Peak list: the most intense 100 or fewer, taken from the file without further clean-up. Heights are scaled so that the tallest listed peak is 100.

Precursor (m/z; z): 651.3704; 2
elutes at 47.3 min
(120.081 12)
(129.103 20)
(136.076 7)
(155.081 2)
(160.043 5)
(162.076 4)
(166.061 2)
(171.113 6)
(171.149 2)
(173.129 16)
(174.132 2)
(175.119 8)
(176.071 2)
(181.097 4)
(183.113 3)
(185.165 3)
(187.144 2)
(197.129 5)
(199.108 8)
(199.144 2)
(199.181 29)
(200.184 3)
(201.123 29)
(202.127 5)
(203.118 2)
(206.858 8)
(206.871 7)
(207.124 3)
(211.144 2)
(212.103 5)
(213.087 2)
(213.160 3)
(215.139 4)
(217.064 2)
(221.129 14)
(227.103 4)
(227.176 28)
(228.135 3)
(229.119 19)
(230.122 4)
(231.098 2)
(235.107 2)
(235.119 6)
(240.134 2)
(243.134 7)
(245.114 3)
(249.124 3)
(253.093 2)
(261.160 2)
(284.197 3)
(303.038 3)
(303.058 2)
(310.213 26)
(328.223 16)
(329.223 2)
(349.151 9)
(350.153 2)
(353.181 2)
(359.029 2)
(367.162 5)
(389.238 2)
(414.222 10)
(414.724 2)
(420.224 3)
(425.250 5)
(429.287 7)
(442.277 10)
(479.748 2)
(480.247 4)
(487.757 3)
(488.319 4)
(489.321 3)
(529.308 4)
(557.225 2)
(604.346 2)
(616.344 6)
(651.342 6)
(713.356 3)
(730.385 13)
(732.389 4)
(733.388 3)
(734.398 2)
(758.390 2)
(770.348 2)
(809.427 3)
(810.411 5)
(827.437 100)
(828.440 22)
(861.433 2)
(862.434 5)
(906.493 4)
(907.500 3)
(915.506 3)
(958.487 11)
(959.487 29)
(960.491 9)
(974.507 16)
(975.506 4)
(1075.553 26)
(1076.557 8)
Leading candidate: LLTFPNSSPGLR
Probability: 90%
PTMs: none
Molecular formula: C59H96N16O17
Theoretical neutral mass: 1300.7139 Da
Explained intensity: 54%
Bonds covered: 8 of 11
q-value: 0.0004
Measured neutral mass: 1300.726 Da
Identified fragments: y8 at 827.437; a2 at 199.181; b2 at 227.176; b3-H2O at 310.213; y10 at 1075.553; y8 13C at 828.440; y9 at 974.507; b3 at 328.223; int TF-CO at 221.129; y7 at 730.385; imm. F at 120.081; y8++ at 414.222; y4 at 442.277; y1 at 175.119; y10 13C at 1076.557; int GL at 171.113; y6 at 616.344; int PN at 212.103; y4-NH3 at 425.250; y8-NH3 at 810.411; int LT-H2O at 197.129; int LT at 215.139; y9 13C at 975.506; y5 at 529.308; int TF at 249.124; y8-H2O at 809.427; a2 13C at 200.184; y9++ at 487.757; y7-NH3 at 713.356; y8++ 13C at 414.724; int PG at 155.081; b3 13C at 329.223; int LT-CO at 187.144

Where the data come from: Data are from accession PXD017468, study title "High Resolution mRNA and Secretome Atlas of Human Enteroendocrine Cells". Sample organism: Homo sapiens. Sample details: material: organoid conditioned medium; treatment: forskolin; dose: 10 µM; time: 24 h secretion after 5 days differentiation; extract: 10 kDa filtrate, endogenous peptides. Enzymatic digestion was performed using trypsin. Run on Q Exactive HF, fragmented with HCD.